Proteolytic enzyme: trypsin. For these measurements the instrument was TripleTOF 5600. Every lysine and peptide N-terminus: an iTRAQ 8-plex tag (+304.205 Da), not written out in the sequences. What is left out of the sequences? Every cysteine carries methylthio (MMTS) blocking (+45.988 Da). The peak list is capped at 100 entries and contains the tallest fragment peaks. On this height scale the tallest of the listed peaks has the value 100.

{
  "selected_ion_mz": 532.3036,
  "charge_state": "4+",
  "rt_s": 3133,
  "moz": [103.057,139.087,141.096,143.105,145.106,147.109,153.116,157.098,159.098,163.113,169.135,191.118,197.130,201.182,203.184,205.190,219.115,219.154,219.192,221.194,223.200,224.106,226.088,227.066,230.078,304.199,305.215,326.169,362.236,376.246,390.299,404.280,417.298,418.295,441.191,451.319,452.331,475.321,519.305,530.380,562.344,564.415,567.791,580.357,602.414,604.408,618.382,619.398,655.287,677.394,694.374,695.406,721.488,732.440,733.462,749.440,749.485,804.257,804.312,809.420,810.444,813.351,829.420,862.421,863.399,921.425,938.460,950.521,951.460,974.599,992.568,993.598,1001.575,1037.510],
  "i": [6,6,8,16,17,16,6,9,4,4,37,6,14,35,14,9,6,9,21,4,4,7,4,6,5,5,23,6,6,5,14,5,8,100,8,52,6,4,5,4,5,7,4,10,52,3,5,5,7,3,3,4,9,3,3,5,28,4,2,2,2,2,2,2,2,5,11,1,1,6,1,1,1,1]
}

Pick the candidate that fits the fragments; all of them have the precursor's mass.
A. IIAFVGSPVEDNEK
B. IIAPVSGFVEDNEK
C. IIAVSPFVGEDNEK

Answer: A
Counting the matched b and y ions gives 8 for A, 6 for B and 6 for C.

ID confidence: near certain, 99%
Fragment ions:
y1+: 451.319
y2+: 580.357
y4+: 809.420
y5+: 938.460
y7++: 567.791
b1+: 418.295
b3+: 602.414
b4+: 749.485
y2-H2O+: 562.344
y5-NH3+: 921.425
b7-H2O+: 974.599
a1+: 390.299
a4+: 721.488
PVE internal: 326.169